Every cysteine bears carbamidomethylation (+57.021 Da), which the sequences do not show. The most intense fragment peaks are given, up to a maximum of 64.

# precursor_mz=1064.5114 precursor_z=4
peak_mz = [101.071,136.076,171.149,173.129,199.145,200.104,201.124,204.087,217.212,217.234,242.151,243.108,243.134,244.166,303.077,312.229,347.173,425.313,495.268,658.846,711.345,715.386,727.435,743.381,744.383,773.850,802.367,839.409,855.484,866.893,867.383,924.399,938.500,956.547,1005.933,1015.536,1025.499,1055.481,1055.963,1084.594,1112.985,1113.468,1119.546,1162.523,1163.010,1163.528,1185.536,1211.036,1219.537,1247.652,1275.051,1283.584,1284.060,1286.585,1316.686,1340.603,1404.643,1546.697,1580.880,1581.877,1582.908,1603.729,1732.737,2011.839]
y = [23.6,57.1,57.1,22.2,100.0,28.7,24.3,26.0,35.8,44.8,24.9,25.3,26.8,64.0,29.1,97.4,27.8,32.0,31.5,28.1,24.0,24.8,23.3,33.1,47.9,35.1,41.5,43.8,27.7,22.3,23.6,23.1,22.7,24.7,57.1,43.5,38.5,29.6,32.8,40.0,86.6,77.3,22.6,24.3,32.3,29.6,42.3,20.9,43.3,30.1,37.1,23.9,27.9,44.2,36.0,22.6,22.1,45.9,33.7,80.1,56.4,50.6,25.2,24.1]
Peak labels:
- immonium Q, 101.071
- immonium Y, 136.076
- a2, 171.149
- internal LS-CO, 173.129
- b2, 199.145
- internal LS, 201.124
- internal IQ, 242.151
- internal QN, 243.108
- internal IE, 243.134
- y2, 244.166
- b3, 312.229
- y6-H2O²⁺, 347.173
- b4, 425.313
- y4, 495.268
- y6, 711.345
- b7, 727.435
- y13²⁺, 773.850
- y14²⁺, 802.367
- y7, 839.409
- b8, 855.484
- y15²⁺, 866.893
- y16²⁺, 924.399
- b9, 956.547
- y17²⁺, 1005.933
- y9, 1025.499
- y18²⁺, 1055.481
- b10, 1084.594
- y19²⁺, 1112.985
- y20²⁺, 1162.523
- y10, 1185.536
- y21-NH3²⁺, 1211.036
- y21²⁺, 1219.537
- b11, 1247.652
- y22-NH3²⁺, 1275.051
- y22²⁺, 1283.584
- y11, 1286.585
- b12-H2O, 1316.686
- y24²⁺, 1404.643
- y13, 1546.697
- y14, 1603.729
- y15, 1732.737
Call: VVLLSNTQTQYSIEIQNVDVYDEGPYTCSVQTDNHPK [99%]
PTMs: only the fixed ones
Monoisotopic mass: 4254.0063 Da
Intensity explained: 66%
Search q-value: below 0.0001
Observed mass: 4254.016 Da
Order not shown by the fragments: S5-T7, S12-I13, E14-I15, P25-Y26, S29-V30, T32-D33, N34-H35, P36-K37

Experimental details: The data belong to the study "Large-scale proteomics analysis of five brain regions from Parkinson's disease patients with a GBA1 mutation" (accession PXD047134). Origin (species): Homo sapiens. The sample: material: brain tissue; clinical group: idiopathic Parkinson's disease. The digest was prepared with trypsin. Acquired on Q Exactive HF with HCD.